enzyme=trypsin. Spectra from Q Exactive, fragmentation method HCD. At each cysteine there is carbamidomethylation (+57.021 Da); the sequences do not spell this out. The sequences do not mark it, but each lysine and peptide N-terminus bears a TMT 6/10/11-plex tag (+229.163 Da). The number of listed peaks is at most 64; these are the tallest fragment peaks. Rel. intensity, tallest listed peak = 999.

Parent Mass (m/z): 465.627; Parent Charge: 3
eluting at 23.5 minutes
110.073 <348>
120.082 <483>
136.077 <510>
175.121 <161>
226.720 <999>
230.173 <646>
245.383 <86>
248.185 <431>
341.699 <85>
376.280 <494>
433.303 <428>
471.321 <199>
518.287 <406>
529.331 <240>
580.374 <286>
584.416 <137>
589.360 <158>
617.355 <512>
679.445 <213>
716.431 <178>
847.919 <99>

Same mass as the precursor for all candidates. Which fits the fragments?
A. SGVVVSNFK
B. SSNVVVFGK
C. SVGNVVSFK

B, SSNVVVFGK. Series b and y, matched ions: 1 for A, 7 for B and 1 for C.

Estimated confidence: near certain, 99%
Interpreted peaks: Imm-F = 120.082, tag ion = 230.173, y1 = 376.280, y2 = 433.303, b3 = 518.287, y3 = 580.374, a4 = 589.360, b4 = 617.355, y4 = 679.445, b5 = 716.431